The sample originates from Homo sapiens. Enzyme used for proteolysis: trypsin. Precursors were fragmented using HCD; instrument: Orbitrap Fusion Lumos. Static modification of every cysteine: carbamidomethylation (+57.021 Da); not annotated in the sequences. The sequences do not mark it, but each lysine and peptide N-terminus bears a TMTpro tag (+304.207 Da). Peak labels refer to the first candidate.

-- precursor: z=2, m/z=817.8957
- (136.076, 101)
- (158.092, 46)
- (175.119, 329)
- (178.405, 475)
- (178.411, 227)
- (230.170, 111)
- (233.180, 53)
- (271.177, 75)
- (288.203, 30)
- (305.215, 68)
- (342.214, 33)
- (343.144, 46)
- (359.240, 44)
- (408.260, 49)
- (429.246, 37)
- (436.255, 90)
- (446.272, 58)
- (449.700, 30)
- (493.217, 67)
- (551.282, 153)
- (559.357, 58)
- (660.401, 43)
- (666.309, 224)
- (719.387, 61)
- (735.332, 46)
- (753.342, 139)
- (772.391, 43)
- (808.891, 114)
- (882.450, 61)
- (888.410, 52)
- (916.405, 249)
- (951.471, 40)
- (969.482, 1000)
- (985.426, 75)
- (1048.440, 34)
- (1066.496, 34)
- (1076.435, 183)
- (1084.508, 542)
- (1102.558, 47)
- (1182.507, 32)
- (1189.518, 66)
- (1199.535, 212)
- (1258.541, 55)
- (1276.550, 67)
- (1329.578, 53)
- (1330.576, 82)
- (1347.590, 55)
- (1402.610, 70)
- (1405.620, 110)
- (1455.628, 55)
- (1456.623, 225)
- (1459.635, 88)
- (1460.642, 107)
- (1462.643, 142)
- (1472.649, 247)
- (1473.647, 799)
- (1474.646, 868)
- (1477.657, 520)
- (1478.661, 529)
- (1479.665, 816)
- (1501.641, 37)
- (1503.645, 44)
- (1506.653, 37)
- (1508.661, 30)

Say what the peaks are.
969.482: y8; 1084.508: y9; 175.119: y1; 916.405: b5; 666.309: b3; 1199.535: y10; 1076.435: b6; 551.282: b2; 753.342: b4; 808.891: precursor-H2O++; 136.076: immonium Y; 436.255: b1; 1330.576: b9-H2O iso1; 271.177: y2-NH3; 305.215: cleaved tag; 1276.550: b8; 1189.518: b7; 719.387: y6; 882.450: y7; 559.357: y5; 446.272: y4; 1258.541: b8-H2O; 1347.590: b9; 1329.578: b9-H2O; 888.410: a5; 408.260: a1; 158.092: y1-NH3; 735.332: b4-H2O; 359.240: y3; 951.471: y8-H2O; 429.246: y4-NH3; 1048.440: a6; 1066.496: y9-H2O; 342.214: y3-NH3; 1182.507: y10-NH3; 288.203: y2

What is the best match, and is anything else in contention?
MDDSYCLSALR (0.99)

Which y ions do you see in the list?
y1, y2, y3, y4, y5, y6, y7, y8, y9 and y10.

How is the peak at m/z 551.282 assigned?
That's b2 at m/z 551.282, in other words the first 2 residues (MD), charge 1+.